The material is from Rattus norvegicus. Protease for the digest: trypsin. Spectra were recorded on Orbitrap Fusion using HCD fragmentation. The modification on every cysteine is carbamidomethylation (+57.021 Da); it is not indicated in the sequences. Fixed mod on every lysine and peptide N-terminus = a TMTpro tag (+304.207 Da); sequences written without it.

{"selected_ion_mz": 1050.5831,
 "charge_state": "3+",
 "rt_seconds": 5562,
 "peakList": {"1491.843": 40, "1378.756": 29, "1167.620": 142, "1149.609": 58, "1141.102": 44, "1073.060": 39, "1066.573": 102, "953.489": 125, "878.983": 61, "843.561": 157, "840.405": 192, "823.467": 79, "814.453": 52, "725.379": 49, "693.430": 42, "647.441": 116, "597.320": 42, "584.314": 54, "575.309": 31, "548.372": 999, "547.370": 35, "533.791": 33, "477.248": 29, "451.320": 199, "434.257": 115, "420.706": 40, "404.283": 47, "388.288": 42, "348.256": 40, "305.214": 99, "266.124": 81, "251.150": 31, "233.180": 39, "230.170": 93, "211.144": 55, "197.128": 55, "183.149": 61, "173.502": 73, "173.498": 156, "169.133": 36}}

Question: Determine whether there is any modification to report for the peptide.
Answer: The answer is no.

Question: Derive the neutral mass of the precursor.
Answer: The expression (m/z − 1.00728) × 3 evaluates to 3148.727 Da.

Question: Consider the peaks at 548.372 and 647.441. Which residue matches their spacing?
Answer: The peaks are 99.069 apart, matching valine (V) with residue mass 99.068.

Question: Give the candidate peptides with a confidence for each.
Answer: {"EYQDLLTPLLHQTTEGYPVVPK": "very strong"}

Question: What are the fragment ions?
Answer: 169.133 = int. PV-CO, 183.149 = int. PL-CO, 197.128 = int. PV, 211.144 = int. PL, 251.150 = int. LH, 266.124 = int. HQ, 305.214 = intact tag, 434.257 = b1, 451.320 = y1, 548.372 = y2, 597.320 = b2, 647.441 = y3, 725.379 = b3, 814.453 = b11^2, 840.405 = b4, 843.561 = y5, 953.489 = b5, 1066.573 = b6, 1149.609 = b7-H2O, 1167.620 = b7

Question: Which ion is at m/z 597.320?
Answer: The peak at m/z 597.320 is the ion b2, which here means the first 2 residues (EY), charge 1+.